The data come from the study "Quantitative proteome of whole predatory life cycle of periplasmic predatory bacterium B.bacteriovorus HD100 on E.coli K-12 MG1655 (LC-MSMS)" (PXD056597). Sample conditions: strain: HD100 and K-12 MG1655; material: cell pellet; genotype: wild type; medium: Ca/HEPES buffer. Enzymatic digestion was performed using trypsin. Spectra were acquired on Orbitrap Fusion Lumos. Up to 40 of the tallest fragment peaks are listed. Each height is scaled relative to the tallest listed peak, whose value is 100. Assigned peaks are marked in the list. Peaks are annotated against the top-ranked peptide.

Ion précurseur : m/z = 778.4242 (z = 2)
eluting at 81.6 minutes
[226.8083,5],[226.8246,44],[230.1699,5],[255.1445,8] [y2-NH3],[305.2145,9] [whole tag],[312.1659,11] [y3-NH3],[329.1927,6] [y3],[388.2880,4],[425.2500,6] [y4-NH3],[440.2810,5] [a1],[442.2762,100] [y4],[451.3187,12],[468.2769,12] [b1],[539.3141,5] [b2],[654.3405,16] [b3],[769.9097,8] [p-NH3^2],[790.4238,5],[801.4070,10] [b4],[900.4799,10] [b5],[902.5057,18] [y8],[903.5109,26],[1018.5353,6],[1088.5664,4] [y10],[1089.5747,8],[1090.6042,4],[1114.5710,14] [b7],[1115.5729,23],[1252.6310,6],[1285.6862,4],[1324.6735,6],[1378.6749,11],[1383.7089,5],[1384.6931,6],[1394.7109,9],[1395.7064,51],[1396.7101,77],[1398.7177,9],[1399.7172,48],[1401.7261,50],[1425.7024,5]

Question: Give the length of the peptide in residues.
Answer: It has 11 residues.

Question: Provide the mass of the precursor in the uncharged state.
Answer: That works out to 1554.834 Da: (m/z − 1.00728) × 2.

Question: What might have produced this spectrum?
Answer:
* (tmtpro)-YADFVVDLGPR [high]

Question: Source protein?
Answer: UvrABC system protein A (uvrA, A0A162GB96), residues 481 to 491 (not unique: other genes encoding it, 1).

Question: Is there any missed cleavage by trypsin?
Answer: Zero missed sites.

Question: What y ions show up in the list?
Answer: y3, y4, y8 and y10.

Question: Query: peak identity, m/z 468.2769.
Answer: For m/z 468.2769, the assignment is b1: the first residue (Y), charge 1+.